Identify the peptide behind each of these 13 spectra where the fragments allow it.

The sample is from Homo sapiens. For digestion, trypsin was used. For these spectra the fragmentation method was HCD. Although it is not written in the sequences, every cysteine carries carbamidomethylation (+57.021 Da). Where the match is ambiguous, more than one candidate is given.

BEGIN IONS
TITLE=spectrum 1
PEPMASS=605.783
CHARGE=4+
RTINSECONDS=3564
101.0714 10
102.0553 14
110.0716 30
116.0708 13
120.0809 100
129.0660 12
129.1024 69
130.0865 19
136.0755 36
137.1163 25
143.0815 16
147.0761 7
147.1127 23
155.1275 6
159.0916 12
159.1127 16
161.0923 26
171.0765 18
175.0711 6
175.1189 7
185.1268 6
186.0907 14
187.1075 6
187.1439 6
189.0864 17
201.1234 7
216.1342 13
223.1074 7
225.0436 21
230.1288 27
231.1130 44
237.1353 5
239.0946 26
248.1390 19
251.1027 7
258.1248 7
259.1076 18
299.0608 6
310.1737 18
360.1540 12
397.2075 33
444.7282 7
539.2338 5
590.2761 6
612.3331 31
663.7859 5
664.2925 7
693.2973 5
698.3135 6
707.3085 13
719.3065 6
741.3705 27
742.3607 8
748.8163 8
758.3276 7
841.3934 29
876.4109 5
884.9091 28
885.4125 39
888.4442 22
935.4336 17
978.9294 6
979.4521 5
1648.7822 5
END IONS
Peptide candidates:
1. QFTSSTSYNRGDSTFESKSYK (0.90)
Annotated peaks:
101.0714 → a1
102.0553 → immonium E
120.0809 → immonium F
129.1024 → y1-H2O
130.0865 → y1-NH3
136.0755 → immonium Y
147.0761 → y2-NH3++
147.1127 → y1
161.0923 → internal TS-CO
171.0765 → internal TS-H2O
175.0711 → internal SS
189.0864 → internal TS
216.1342 → internal SK
223.1074 → internal SY-CO
248.1390 → a2
251.1027 → internal SY
258.1248 → b2-H2O
259.1076 → b2-NH3
310.1737 → y2
360.1540 → b3-NH3
397.2075 → y3
444.7282 → y7++
590.2761 → y15+++
612.3331 → y5
663.7859 → b12-H2O++
664.2925 → b12-H2O++ isotope
707.3085 → b13-H2O++
741.3705 → y6
841.3934 → y14++
884.9091 → y15++
885.4125 → y15++ isotope
888.4442 → y7
935.4336 → y16++

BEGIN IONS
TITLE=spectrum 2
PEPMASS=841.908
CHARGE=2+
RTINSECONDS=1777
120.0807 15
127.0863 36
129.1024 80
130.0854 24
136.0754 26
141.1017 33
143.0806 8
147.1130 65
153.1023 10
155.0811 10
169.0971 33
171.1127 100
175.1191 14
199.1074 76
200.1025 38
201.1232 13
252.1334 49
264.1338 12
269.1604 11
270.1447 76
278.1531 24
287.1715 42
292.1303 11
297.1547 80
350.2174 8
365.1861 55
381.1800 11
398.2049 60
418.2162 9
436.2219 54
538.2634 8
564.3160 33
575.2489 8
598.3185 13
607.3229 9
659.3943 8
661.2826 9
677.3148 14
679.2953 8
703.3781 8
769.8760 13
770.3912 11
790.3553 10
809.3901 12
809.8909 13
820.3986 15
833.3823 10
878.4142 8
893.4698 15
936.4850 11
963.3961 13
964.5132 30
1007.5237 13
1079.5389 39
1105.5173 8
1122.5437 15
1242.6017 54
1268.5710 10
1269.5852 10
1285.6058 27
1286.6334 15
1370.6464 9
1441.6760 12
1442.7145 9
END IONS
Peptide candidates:
1. [Carbamyl]-TPAQYDASELKASMK (0.80)
2. TPAQYDASELK[Carbamyl]ASMK (0.15)
Annotated peaks, taking the likeliest candidate:
129.1024 → y1-H2O
130.0854 → y1-NH3
136.0754 → immonium Y
147.1130 → y1
269.1604 → internal KAS-H2O
278.1531 → y2
287.1715 → internal KAS
297.1547 → internal PAQ
365.1861 → y3
418.2162 → y4-H2O
436.2219 → y4
564.3160 → y5
575.2489 → internal PAQYD
659.3943 → y6-H2O
677.3148 → y12-NH3++
769.8760 → y14++
833.3823 → precursor-NH3++
893.4698 → y8
964.5132 → y9
1079.5389 → y10
1242.6017 → y11
1370.6464 → y12

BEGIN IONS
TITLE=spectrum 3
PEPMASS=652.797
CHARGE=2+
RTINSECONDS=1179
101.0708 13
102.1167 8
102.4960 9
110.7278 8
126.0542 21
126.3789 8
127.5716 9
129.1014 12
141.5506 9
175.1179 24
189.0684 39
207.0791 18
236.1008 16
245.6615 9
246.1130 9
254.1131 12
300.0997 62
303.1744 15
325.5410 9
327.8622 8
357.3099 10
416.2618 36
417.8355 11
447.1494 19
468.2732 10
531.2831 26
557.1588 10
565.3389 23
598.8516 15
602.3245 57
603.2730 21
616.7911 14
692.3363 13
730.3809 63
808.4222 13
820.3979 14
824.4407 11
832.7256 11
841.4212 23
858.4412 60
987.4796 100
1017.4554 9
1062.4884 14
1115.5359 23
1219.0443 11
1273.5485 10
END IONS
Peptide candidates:
1. [Acetyl]-M[Oxidation]QEQQADLQR (0.99)
Annotated peaks:
101.0708 → immonium Q
175.1179 → y1
254.1131 → b2-CH4SO
300.0997 → b2-H2O
303.1744 → y2
416.2618 → y3
447.1494 → b3
531.2831 → y4
602.3245 → y5
730.3809 → y6
841.4212 → y7-NH3
858.4412 → y7
987.4796 → y8
1115.5359 → y9

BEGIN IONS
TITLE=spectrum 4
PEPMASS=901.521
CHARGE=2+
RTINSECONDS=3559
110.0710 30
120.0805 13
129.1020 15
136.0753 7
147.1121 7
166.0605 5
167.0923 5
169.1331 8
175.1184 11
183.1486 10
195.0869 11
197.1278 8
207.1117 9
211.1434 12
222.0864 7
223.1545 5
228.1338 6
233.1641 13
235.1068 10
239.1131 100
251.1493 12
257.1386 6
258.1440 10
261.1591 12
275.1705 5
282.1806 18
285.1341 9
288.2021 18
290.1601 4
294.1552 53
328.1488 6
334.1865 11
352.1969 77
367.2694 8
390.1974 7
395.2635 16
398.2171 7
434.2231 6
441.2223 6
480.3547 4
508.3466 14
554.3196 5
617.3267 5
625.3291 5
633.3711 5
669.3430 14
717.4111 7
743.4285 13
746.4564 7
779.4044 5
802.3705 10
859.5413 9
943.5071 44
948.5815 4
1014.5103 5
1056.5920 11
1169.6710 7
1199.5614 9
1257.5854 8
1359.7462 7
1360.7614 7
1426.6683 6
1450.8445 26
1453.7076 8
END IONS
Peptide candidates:
1. THLPLALLPQ[Deamidated]TLLDQK (0.99)
Annotated peaks:
110.0710 → immonium H
129.1020 → y1-H2O
147.1121 → y1
183.1486 → internal LP-CO
211.1434 → internal LP
223.1545 → internal HL-CO
239.1131 → b2
251.1493 → internal HL
258.1440 → y2-NH3
275.1705 → y2
282.1806 → internal PLA
328.1488 → internal PQ[Deamidated]T
334.1865 → b3-H2O
352.1969 → b3
390.1974 → y3
395.2635 → internal LPLA
508.3466 → internal PLALL
554.3196 → internal PQ[Deamidated]TLL
633.3711 → b6
669.3430 → internal PQ[Deamidated]TLLD
717.4111 → y6
746.4564 → b7
859.5413 → b8
943.5071 → y8
1056.5920 → y9
1169.6710 → y10
1450.8445 → y13

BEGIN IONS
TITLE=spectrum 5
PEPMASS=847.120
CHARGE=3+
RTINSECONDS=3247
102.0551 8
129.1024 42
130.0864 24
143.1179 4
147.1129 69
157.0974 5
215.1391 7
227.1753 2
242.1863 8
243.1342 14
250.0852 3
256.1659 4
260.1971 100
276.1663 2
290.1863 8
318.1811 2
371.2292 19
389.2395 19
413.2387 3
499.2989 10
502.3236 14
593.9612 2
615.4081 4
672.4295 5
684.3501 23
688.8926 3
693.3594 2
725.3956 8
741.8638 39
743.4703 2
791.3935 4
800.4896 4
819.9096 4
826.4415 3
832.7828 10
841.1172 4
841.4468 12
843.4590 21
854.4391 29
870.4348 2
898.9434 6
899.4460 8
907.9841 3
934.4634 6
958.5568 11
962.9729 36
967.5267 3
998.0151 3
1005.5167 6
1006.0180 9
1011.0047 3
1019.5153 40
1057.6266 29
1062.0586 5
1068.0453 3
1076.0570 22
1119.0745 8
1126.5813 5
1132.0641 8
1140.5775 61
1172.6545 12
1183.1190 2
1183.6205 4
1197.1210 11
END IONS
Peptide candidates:
1. [Carbamyl]-IVSRPEELREDDVGTGAGLLEIK (0.99)
Annotated peaks:
102.0551 → immonium E
129.1024 → a1
130.0864 → y1-NH3
147.1129 → y1
157.0974 → b1
215.1391 → internal EL-CO
227.1753 → internal LL
242.1863 → y2-H2O
243.1342 → internal EL
256.1659 → b2
260.1971 → y2
371.2292 → y3-H2O
389.2395 → y3
413.2387 → internal GLLE
499.2989 → b4
502.3236 → y4
615.4081 → y5
672.4295 → y6
684.3501 → b11++
725.3956 → b6
741.8638 → b12++
743.4703 → y7
791.3935 → b13++
800.4896 → y8
819.9096 → b14++
826.4415 → a7
841.1172 → precursor-H2O+++
841.4468 → precursor-NH3+++
843.4590 → y16++
854.4391 → b7
870.4348 → b15++
898.9434 → b16++
899.4460 → b16++ isotope
907.9841 → y17++
934.4634 → b17++
958.5568 → y10
962.9729 → b18++
967.5267 → b8
1011.0047 → b19-NH3++
1019.5153 → b19++
1057.6266 → y11
1076.0570 → b20++
1132.0641 → b21-NH3++
1140.5775 → b21++
1172.6545 → y12
1183.1190 → y22-H2O++
1183.6205 → y22-NH3++
1197.1210 → b22++

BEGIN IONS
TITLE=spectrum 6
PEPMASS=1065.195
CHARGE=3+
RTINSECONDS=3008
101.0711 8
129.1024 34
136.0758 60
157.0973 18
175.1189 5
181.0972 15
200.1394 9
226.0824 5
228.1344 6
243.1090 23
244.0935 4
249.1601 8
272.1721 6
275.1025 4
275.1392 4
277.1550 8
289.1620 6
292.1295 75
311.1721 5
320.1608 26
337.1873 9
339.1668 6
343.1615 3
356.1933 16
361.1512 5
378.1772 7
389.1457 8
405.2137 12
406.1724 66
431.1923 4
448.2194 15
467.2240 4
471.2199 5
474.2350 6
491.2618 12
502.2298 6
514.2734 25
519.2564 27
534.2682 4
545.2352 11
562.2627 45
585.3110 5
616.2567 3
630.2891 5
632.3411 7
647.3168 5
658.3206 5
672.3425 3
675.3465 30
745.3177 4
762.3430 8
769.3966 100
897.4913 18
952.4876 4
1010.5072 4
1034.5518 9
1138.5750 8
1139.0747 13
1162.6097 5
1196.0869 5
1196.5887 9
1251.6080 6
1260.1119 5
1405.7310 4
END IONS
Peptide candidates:
1. [Carbamyl]-IYQNIQDGSLDLNAAESGVQHKPSAPQGGR (0.99)
Annotated peaks:
101.0711 → immonium Q
129.1024 → a1
136.0758 → immonium Y
157.0973 → b1
175.1189 → y1
200.1394 → internal NI-CO
228.1344 → internal NI
243.1090 → internal QN
244.0935 → internal QD
289.1620 → y3
292.1295 → internal YQ
320.1608 → b2
343.1615 → internal DLN
356.1933 → internal QNI
406.1724 → internal YQN
431.1923 → b3-NH3
448.2194 → b3
471.2199 → internal NIQD
514.2734 → y5
519.2564 → internal YQNI
534.2682 → a4
545.2352 → b4-NH3
562.2627 → b4
585.3110 → y6
658.3206 → b5-NH3
672.3425 → y7
675.3465 → b5
769.3966 → y8
897.4913 → y9
952.4876 → y19++
1034.5518 → y10
1138.5750 → y23++
1139.0747 → y23++ isotope
1162.6097 → y11
1196.0869 → y24++
1196.5887 → y24++ isotope
1251.6080 → y25-NH3++
1260.1119 → y25++
1405.7310 → y14

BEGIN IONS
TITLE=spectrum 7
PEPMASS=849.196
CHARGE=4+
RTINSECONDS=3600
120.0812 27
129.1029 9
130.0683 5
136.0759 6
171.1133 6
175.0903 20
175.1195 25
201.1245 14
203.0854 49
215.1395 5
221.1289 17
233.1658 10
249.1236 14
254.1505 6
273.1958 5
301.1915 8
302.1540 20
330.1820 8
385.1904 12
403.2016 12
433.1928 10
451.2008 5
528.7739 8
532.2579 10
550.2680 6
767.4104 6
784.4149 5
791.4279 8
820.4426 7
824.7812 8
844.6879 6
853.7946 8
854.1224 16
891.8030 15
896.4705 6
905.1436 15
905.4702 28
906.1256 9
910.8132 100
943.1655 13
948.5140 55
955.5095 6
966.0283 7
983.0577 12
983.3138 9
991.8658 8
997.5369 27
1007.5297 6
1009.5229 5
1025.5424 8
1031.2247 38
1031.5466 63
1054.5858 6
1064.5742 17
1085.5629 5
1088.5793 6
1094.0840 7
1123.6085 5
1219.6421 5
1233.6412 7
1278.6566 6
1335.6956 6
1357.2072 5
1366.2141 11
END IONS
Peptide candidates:
1. MAVTFIGN[Deamidated]STAIQELFKRISEQFTAMFRR (0.65)
2. MAVTFIGNSTAIQELFKRISEQ[Deamidated]FTAMFRR (0.10)
3. MAVTFIGNSTAIQELFKRISEQFTAMFRR as its M+1 isotope (0.05)
Annotated peaks, taking the likeliest candidate:
120.0812 → immonium F
171.1133 → internal AV
175.0903 → a2
175.1195 → y1
201.1245 → internal VT
203.0854 → b2
221.1289 → internal TF-CO
249.1236 → internal TF
302.1540 → b3
385.1904 → b4-H2O
403.2016 → b4
451.2008 → internal FTAM
528.7739 → y8++
532.2579 → b5-H2O
550.2680 → b5
767.4104 → y18+++
824.7812 → y20+++
844.6879 → precursor-H2O++++
853.7946 → y21+++
854.1224 → y21+++ isotope
905.4702 → b24+++
1031.5466 → y26+++
1064.5742 → y27+++
1085.5629 → y17-NH3++
1094.0840 → y17++
1233.6412 → b22++
1357.2072 → y23-H2O++
1366.2141 → y23++

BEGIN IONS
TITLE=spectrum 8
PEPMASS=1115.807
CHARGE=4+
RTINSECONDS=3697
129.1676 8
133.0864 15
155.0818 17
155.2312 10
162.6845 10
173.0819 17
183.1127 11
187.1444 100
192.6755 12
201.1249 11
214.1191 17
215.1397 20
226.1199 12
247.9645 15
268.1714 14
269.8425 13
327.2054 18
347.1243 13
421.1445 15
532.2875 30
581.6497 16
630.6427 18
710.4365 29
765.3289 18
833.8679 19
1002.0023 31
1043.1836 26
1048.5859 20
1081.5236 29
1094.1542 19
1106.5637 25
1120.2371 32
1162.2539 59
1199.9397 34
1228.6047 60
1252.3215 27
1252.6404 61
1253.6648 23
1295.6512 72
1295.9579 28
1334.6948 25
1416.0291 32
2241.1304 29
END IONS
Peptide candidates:
1. TLSSSTQASIEIDSLYEGIDFYTSITRARFEELNADLFR as its M+1 isotope (0.55)
Annotated peaks:
187.1444 → a2
215.1397 → b2
532.2875 → y4-H2O
1106.5637 → y9
1228.6047 → y31+++

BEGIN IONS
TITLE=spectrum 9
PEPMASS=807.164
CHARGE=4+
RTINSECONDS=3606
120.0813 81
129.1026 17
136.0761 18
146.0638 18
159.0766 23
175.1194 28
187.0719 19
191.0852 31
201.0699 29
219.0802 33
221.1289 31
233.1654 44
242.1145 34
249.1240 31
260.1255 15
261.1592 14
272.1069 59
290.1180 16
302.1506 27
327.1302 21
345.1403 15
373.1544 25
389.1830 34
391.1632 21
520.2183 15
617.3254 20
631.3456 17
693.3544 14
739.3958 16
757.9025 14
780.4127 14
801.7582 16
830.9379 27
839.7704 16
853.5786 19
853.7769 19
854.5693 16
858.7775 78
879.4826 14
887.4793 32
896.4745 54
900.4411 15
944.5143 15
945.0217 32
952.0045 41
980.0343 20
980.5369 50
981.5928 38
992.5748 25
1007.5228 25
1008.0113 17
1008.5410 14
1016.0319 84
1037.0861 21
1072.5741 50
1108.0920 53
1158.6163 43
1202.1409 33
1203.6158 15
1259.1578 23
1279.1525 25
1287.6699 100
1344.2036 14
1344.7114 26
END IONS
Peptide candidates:
1. MSATFIGNSTAIQELFKRISEQFTAMFR as its M+1 isotope (0.90)
Annotated peaks:
120.0813 → immonium F
159.0766 → internal SA
175.1194 → y1
191.0852 → a2
201.0699 → b2-H2O
219.0802 → b2
221.1289 → internal TF-CO
233.1654 → internal FI-CO
242.1145 → internal SAT-H2O
249.1240 → internal TF
260.1255 → internal SAT
261.1592 → internal FI
272.1069 → b3-H2O
290.1180 → b3
327.1302 → internal SEQ-H2O
345.1403 → internal SEQ
373.1544 → b4-H2O
391.1632 → b4
693.3544 → y11++
801.7582 → y20+++
830.9379 → y13++
839.7704 → y21+++
858.7775 → y22+++
887.4793 → y14++
896.4745 → y23+++
900.4411 → y7
952.0045 → y15++
1007.5228 → y16-NH3++
1016.0319 → y16++
1072.5741 → y17++
1108.0920 → y18++
1158.6163 → y19++
1202.1409 → y20++
1259.1578 → y21++
1279.1525 → y22-NH3++
1287.6699 → y22++
1344.2036 → y23++
1344.7114 → y23++ isotope

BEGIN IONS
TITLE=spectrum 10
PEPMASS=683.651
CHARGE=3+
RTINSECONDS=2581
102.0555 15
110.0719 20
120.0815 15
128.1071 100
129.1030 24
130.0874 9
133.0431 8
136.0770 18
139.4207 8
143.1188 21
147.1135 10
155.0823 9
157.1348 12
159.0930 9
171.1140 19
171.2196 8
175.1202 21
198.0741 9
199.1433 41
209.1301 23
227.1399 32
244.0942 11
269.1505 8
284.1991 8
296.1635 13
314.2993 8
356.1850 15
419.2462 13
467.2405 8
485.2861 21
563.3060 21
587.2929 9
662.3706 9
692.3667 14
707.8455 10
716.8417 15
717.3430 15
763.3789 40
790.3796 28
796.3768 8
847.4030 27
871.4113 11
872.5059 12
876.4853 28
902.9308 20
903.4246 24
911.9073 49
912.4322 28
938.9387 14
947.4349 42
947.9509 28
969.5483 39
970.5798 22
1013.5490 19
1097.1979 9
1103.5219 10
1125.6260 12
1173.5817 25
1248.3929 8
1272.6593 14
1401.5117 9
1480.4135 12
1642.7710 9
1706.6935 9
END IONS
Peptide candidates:
1. [Acetyl]-LAENFCVCHLATGDMLR (0.90)
Annotated peaks:
102.0555 → immonium E
110.0719 → immonium H
120.0815 → immonium F
128.1071 → a1
133.0431 → immonium C(cam)
175.1202 → y1
199.1433 → a2
209.1301 → b2-H2O
227.1399 → b2
356.1850 → b3
419.2462 → y3
587.2929 → y10++
716.8417 → y12++
717.3430 → y12++ isotope
763.3789 → y7
790.3796 → y13++
847.4030 → y14++
911.9073 → y15++
947.4349 → y16++
1173.5817 → y10

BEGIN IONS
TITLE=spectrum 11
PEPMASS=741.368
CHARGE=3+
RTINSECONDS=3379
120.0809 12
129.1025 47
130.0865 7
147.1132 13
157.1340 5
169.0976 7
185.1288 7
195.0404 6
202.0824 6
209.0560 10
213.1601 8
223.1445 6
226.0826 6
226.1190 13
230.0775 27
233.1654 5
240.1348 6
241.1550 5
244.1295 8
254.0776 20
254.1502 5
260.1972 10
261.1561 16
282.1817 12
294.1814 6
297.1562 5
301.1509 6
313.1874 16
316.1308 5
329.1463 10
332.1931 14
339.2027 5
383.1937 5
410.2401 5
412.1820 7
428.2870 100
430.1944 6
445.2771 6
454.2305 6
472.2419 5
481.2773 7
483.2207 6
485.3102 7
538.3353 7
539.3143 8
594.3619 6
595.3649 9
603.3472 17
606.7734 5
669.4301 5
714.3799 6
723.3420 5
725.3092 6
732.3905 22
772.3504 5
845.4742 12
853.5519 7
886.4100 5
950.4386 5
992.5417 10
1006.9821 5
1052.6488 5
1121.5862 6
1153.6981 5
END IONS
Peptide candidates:
1. [Acetyl]-NDDDKLTEKEFIEGTLANK (0.95)
Annotated peaks:
120.0809 → immonium F
129.1025 → y1-H2O
130.0865 → y1-NH3
147.1132 → y1
223.1445 → y4++
244.1295 → y2-NH3
254.0776 → b2-H2O
261.1561 → y2
332.1931 → y3
445.2771 → y4
472.2419 → internal DDKL
603.3472 → y6
606.7734 → b10-H2O++
714.3799 → y7-H2O
725.3092 → b6-H2O
732.3905 → y7
845.4742 → y8
992.5417 → y9
1121.5862 → y10

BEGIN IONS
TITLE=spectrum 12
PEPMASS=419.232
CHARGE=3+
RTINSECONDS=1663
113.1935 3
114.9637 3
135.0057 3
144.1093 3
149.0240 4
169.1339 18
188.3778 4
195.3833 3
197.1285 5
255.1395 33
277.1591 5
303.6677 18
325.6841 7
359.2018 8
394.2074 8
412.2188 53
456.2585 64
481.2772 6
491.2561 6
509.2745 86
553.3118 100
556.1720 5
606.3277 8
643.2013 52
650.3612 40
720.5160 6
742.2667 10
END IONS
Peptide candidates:
1. APTAAPPPPPPSR (0.99)
Annotated peaks:
277.1591 → y5++
325.6841 → y6++
359.2018 → y3
394.2074 → b5-H2O
412.2188 → b5
456.2585 → y4
481.2772 → a6
491.2561 → b6-H2O
509.2745 → b6
553.3118 → y5
606.3277 → b7
650.3612 → y6

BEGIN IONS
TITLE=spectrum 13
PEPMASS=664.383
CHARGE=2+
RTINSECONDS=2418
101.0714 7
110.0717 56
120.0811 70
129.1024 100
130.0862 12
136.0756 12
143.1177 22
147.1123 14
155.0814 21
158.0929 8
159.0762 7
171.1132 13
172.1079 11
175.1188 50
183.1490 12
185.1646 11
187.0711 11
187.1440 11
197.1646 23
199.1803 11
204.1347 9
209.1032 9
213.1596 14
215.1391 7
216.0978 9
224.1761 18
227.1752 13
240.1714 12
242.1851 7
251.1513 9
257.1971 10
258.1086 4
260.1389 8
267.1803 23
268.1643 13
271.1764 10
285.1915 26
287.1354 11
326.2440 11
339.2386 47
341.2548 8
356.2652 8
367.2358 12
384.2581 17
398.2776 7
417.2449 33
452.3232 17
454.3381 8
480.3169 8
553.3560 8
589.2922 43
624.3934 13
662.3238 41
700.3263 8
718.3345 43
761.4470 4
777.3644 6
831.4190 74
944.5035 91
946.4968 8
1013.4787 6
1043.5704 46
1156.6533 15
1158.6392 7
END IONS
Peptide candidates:
1. [Carbamyl]-KLVIIEGDLER (0.99)
Annotated peaks:
158.0929 → y1-NH3
159.0762 → internal EG-CO
172.1079 → b1
175.1188 → y1
185.1646 → internal LV-CO
187.0711 → internal EG
199.1803 → internal II-CO
213.1596 → internal LV
227.1752 → internal II
257.1971 → a2
267.1803 → b2-H2O
268.1643 → b2-NH3
285.1915 → b2
287.1354 → y2-NH3
326.2440 → internal LVI
356.2652 → a3
367.2358 → b3-NH3
384.2581 → b3
417.2449 → y3
480.3169 → b4-NH3
589.2922 → y5
700.3263 → y6-H2O
718.3345 → y6
831.4190 → y7
944.5035 → y8
1043.5704 → y9
1156.6533 → y10